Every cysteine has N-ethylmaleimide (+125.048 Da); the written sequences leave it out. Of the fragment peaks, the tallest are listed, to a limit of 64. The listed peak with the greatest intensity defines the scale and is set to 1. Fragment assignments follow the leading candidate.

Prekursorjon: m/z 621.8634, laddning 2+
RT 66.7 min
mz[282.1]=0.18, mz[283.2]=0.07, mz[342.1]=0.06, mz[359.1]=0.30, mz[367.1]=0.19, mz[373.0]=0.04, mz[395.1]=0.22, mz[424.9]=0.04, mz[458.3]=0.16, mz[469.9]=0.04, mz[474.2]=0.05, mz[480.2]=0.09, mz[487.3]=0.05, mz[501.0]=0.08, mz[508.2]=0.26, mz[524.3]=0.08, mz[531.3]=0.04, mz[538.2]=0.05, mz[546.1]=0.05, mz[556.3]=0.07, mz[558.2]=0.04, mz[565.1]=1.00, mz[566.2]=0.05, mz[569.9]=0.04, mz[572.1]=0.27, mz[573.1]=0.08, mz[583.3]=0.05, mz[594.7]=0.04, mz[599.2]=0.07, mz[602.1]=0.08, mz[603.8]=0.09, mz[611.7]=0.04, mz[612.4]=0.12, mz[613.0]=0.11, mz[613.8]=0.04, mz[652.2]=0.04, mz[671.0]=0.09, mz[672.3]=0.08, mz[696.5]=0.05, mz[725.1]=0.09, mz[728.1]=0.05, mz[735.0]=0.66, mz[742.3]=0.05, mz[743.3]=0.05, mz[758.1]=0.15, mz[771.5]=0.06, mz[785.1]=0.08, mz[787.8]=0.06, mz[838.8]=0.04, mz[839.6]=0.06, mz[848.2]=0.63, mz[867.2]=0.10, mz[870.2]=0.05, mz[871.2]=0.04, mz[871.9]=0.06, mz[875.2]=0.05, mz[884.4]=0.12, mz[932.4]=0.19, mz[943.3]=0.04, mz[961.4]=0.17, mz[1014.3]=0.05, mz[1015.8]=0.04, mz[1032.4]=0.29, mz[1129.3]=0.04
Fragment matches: b3 (282.1), y3-NH3 (342.1), y3 (359.1), a4 (367.1), b4 (395.1), y4 (458.3), a5 (480.2), b5 (508.2), y10^2+ (565.1), y5 (572.1), y5 13C (573.1), precursor-H2O^2+ (613.0), y6 (735.0), y7 (848.2), b8 (884.4), y8 (961.4), y9 (1032.4)
Hits: {"IPAILYNVPSR": "near certain, 99%"}
Chemical formula: C58H95N15O15 | Error: -0.8 ppm | Cleavages seen: 8 of 10 | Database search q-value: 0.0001 | Precursor neutral mass: 1241.712 Da

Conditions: Proteins were digested with trypsin. Recorded with CID fragmentation (instrument: Orbitrap Fusion Lumos). The fragment scans are low resolution (about ±0.5 m/z).